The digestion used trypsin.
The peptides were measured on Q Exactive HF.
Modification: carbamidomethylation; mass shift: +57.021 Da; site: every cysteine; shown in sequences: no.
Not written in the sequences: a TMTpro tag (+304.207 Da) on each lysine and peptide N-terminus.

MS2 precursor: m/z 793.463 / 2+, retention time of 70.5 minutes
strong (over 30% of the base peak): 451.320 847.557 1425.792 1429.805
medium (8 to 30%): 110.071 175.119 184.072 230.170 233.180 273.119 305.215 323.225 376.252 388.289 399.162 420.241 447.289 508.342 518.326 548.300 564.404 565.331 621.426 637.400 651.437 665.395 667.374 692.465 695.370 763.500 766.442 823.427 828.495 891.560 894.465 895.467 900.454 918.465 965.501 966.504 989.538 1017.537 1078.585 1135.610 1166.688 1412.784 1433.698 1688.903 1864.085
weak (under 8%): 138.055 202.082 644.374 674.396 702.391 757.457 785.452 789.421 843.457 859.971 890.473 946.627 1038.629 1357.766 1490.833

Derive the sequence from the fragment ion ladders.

The precursor at m/z 793.463 with charge 2+ has a neutral mass of 1584.911 Da.

y fragments, read from the C-terminus, starting with one water and one proton (19.018):
y1 451.320: +432.302 = K(+304.21)
y2 508.342: +57.022 = G
y3 621.426: +113.084 = L/I
y4 692.465: +71.039 = A
y5 763.500: +71.035 = A
y6 891.560: +128.060 = Q
y7 1038.629: +147.069 = F
y8 1166.688: +128.059 = Q
Mass difference, last y ion to MH+: 419.23 = D with the terminal +304.21

b series, N-terminal end first, starting from the mass of a proton (1.007):
b1 420.241: +419.234 = D with the terminal +304.21
b2 548.300: +128.059 = Q
b3 695.370: +147.070 = F
b4 823.427: +128.057 = Q
b5 894.465: +71.038 = A
b6 965.501: +71.036 = A
b7 1078.585: +113.084 = L/I
b8 1135.610: +57.025 = G
Last b ion to MH+ minus water: 432.30 = K(+304.21)

Spectrum assigned to DQFQAALGK (calc. 1584.912 Da). The ladders do not distinguish L from I.

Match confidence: firm, 99%
Fragment matches:
305.215  cleaved tag
420.241  b1
451.320  y1
508.342  y2
548.300  b2
621.426  y3
667.374  a3
692.465  y4
695.370  b3
763.500  y5
823.427  b4
891.560  y6
894.465  b5
965.501  b6
1038.629  y7
1078.585  b7
1135.610  b8
1166.688  y8